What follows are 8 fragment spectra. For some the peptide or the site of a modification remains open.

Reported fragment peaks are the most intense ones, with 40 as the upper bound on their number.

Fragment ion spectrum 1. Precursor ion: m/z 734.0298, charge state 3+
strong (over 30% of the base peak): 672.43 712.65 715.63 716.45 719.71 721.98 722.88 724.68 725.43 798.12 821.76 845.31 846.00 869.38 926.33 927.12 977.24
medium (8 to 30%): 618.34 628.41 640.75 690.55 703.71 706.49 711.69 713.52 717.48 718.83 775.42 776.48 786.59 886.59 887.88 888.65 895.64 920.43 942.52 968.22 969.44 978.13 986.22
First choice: unassigned

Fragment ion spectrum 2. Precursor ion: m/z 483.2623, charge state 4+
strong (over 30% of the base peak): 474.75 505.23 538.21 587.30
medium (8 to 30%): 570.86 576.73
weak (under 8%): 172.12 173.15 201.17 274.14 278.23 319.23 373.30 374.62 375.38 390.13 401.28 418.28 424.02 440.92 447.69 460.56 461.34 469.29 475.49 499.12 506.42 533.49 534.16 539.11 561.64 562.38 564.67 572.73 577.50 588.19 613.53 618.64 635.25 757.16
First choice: no confident match

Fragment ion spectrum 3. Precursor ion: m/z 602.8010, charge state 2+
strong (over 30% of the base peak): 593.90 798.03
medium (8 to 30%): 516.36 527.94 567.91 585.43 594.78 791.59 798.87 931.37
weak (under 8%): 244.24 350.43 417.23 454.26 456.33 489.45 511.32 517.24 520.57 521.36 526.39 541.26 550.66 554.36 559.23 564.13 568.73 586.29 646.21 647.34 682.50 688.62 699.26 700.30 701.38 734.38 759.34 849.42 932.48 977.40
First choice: QVQDSMVEIR [90%]
Elemental formula: C49H85N15O18S | Explained intensity: 37% | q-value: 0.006 | Residues whose order the peaks leave open: Q1-V2, S5-M6, E8-R10
Fragment ions: {"precursor-H2O 2+": 593.90, "y(4)": 516.36, "y(3)": 417.23, "b(5)-NH3": 541.26, "y(7)": 849.42, "y(8)": 977.40, "y(6)": 734.38, "y(8) 2+": 489.45, "y(4) isotope": 517.24, "b(4)-NH3": 454.26}

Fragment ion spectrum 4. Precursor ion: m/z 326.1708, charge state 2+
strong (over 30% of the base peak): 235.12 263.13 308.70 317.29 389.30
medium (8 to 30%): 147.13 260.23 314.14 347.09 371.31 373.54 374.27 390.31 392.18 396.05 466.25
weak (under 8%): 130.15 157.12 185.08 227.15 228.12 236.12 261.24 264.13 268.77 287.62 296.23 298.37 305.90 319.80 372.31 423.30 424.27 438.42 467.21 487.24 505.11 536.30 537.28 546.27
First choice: unidentified

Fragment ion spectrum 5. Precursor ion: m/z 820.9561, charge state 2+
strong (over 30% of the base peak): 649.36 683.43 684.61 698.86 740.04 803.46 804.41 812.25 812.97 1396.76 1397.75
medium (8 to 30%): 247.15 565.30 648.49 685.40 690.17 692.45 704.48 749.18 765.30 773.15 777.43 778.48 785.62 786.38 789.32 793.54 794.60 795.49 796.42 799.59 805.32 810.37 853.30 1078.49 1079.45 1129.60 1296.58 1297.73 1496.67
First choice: unidentified

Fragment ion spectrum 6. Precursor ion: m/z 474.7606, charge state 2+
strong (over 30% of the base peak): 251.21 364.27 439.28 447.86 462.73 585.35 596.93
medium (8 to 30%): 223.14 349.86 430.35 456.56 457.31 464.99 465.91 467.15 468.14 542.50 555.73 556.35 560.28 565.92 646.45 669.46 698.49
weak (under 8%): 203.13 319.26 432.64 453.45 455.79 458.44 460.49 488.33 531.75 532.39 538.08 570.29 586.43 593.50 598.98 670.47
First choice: SYIPAIER [65%]; something unlisted [35%]
Fragment ions: {"y(5)": 585.35, "b(3)": 364.27, "b(2)": 251.21, "y(6)": 698.49, "y(6) 2+": 349.86, "a(2)": 223.14, "b(5)": 532.39, "y(4)": 488.33, "y(5) isotope": 586.43}

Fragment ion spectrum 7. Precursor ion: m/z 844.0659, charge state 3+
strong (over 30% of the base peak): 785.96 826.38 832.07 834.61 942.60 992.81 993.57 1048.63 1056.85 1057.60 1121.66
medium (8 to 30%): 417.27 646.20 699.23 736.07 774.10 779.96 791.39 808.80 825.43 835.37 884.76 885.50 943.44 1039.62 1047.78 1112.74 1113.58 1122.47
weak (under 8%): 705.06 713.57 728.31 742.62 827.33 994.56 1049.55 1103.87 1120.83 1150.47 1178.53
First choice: not identified

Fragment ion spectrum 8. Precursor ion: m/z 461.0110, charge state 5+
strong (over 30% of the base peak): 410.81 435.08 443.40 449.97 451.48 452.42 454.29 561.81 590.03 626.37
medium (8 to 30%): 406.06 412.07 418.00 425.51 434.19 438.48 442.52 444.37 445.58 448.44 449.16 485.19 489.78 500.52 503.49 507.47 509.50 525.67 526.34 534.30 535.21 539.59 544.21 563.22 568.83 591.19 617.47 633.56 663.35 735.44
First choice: not identified

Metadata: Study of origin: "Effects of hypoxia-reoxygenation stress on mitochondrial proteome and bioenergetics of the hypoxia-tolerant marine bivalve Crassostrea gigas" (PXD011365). Sample from Magallana gigas. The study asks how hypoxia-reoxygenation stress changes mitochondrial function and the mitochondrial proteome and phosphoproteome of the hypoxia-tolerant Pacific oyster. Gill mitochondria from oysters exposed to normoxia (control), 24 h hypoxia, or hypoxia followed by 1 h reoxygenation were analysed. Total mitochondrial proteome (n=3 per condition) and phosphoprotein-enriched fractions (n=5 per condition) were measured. Recorded for this sample: material: gill mitochondria; extract: phosphoprotein-enriched mitochondrial proteins. Proteolytic enzyme: trypsin. MS2 resolution: low (0.5 m/z tolerance).